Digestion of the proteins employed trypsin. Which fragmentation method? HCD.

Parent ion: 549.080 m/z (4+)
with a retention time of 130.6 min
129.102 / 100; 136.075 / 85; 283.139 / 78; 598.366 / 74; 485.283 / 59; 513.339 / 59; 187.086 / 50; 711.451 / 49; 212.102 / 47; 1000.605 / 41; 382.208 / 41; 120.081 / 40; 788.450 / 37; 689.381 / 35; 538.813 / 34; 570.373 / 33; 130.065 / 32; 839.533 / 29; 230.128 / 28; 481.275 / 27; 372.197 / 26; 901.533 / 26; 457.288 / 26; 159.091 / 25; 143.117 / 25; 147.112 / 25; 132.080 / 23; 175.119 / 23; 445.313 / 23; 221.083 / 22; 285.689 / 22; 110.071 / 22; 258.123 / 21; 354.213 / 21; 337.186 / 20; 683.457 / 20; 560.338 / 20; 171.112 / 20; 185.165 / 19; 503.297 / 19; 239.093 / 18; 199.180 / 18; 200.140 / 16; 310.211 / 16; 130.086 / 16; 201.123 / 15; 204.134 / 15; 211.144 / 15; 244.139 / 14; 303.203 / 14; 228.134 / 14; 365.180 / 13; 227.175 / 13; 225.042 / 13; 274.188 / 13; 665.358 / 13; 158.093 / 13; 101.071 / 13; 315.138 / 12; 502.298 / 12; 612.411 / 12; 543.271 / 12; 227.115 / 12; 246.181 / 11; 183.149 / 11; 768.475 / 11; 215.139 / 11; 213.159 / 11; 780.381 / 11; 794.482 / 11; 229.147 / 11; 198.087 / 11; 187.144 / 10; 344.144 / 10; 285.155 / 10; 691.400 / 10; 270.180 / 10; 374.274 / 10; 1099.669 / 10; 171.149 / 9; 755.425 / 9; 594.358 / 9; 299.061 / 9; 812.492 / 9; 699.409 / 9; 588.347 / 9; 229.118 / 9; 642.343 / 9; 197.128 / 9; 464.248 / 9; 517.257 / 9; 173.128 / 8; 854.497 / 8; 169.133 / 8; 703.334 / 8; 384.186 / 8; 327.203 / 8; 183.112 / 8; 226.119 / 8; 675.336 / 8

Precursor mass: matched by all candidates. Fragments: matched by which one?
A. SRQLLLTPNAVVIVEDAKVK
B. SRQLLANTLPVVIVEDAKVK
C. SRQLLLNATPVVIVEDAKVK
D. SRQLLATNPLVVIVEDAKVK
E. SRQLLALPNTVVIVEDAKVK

Choose A, SRQLLLTPNAVVIVEDAKVK. Matching the b and y ions to the spectrum gives 17 for A, 14 for B, 15 for C, 14 for D and 14 for E.

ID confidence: high
Annotation:
129.102 y1-H2O
283.139 int(PNA)
598.366 b5
485.283 b4
711.451 b6
1000.605 y9
382.208 int(PNAV)
788.450 y7
689.381 y6
538.813 b10-H2O 2+
570.373 a5
481.275 int(PNAVV)
372.197 b3
901.533 y8
457.288 a4
147.112 y1
445.313 y4
683.457 a6
560.338 y5
503.297 b9-H2O 2+
130.086 y1-NH3
244.139 b2
101.071 immonium Q
227.115 b2-NH3
246.181 y2
794.482 b7-H2O
344.144 int(VED)
285.155 int(NAV)
691.400 y13 2+
270.180 int(AVV)
374.274 y3
1099.669 y10
594.358 int(PNAVVI)
812.492 b7
588.347 b11-H2O 2+
384.186 int(TPNA)